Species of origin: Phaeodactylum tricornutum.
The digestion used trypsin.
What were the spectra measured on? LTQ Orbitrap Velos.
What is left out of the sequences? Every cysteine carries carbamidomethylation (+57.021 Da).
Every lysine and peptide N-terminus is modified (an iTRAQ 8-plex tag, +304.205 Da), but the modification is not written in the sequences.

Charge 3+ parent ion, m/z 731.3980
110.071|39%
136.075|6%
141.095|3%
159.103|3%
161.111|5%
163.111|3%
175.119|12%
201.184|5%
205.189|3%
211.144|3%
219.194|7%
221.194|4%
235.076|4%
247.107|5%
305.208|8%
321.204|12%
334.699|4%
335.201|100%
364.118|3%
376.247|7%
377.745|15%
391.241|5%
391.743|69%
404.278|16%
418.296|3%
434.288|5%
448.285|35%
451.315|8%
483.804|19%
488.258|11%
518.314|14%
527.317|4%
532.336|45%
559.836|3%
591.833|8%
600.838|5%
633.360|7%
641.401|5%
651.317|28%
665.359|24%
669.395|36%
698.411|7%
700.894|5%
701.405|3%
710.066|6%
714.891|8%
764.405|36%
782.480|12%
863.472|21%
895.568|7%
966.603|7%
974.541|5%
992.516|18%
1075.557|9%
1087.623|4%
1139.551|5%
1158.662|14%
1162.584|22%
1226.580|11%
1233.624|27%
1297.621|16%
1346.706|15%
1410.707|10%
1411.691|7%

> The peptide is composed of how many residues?
It has 16 residues.

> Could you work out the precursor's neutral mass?
2191.172 Da. Working: subtract the proton mass 1.00728 from the m/z, then multiply by 3.

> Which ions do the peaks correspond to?
110.071 → Imm-H
136.075 → Imm-Y
175.119 → y1
235.076 → int(SM(+15.99))
335.201 → b3 2+
364.118 → int(SM(+15.99)E)
391.743 → b4 2+
404.278 → b1
448.285 → b5 2+
483.804 → b6 2+
488.258 → y4
518.314 → b7-H2O 2+
527.317 → b7 2+
532.336 → b2
591.833 → b8-H2O 2+
600.838 → b8 2+
641.401 → a3
651.317 → y5
665.359 → b9 2+
669.395 → b3
710.066 → precursor-CH4SO 3+
714.891 → b10 2+
764.405 → y6
782.480 → b4
863.472 → y7
895.568 → b5
966.603 → b6
992.516 → y8
1075.557 → y9-CH4SO
1139.551 → y9
1162.584 → y10-CH4SO
1226.580 → y10
1233.624 → y11-CH4SO
1297.621 → y11
1346.706 → y12-CH4SO
1410.707 → y12

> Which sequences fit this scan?
VQHLLASM(+15.99)EVLYNQAR [near certain]

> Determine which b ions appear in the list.
b1, b2, b3, b4, b5, b6, b7, b8, b9 and b10.

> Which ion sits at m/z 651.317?
m/z: 651.317 | Ion: y5 | Description: the last 5 residues (YNQAR), charge 1+